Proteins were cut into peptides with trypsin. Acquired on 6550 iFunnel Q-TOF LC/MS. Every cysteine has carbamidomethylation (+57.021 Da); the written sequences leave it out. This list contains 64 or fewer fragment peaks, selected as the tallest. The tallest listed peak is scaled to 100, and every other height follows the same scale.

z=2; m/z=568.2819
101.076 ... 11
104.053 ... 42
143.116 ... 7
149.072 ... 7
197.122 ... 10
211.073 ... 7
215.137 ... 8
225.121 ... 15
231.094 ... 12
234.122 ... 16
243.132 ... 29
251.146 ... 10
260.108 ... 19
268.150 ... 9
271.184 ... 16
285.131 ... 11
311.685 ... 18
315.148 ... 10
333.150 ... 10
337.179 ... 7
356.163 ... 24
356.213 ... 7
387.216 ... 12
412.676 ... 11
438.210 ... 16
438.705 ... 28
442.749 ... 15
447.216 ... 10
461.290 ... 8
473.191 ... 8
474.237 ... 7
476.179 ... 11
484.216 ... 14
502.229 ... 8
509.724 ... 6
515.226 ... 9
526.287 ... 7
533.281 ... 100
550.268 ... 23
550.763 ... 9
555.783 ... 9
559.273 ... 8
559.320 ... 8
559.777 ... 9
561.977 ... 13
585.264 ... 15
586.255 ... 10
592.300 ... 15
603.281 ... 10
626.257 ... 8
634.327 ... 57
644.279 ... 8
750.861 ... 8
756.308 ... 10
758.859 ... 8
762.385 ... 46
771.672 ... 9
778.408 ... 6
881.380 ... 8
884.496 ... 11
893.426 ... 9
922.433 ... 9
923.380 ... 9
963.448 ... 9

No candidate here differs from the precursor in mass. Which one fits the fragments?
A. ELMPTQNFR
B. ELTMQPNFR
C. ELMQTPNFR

ELMQTPNFR, listed as C. Match counts for b and y ions: 4 for A, 5 for B and 8 for C.

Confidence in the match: 99%
What each peak is:
- 533.281: y4
- 634.327: y5
- 762.385: y6
- 893.426: y7
- 447.216: y7++
- 243.132: b2
- 502.229: b4
- 603.281: b5
- 438.210: y7-H2O++
- 438.705: y7-NH3++
- 225.121: b2-H2O
- 356.163: b3-H2O
- 484.216: b4-H2O
- 585.264: b5-H2O
- 586.255: b5-NH3
- 215.137: a2
- 474.237: a4
- 559.273: p-H2O++
- 104.053: imm M
- 559.777: p-H2O++ isotope